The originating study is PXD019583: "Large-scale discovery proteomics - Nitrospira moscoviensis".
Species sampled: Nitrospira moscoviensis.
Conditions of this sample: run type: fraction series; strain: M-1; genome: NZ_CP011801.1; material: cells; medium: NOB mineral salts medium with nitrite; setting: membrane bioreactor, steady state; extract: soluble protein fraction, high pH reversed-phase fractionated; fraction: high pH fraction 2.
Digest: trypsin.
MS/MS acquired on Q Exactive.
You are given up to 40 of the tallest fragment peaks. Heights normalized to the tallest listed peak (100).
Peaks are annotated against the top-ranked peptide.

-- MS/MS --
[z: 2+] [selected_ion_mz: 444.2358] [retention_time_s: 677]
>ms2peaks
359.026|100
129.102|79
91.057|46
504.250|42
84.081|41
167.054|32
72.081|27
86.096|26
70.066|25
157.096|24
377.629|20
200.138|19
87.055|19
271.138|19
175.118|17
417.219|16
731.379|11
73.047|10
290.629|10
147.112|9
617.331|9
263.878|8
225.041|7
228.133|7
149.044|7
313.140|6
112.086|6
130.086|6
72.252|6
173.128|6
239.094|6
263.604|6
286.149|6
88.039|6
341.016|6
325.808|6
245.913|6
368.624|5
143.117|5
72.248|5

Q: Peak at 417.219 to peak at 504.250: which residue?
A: The spacing of 87.031 matches serine (S), whose residue mass is 87.032.

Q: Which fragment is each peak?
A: 175.118 y1+; 417.219 y4+; 504.250 y5+; 617.331 y6+; 731.379 y7+; 157.096 b2+; 271.138 b3+; 286.149 y2-NH3+; 129.102 a2+; 72.081 imm(V); 86.096 imm(L/I); 87.055 imm(N); 112.086 imm(R-NH3)

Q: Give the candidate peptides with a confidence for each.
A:
1. GVNLSGGQR - 0.99

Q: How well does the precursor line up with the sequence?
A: Calc. m/z 444.2383, error -5.7 ppm.

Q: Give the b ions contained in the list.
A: b2 and b3.

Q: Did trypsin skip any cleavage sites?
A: The peptide contains none.

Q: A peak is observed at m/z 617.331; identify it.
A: It is y6+ at m/z 617.331: the last 6 residues (LSGGQR), charge 1+.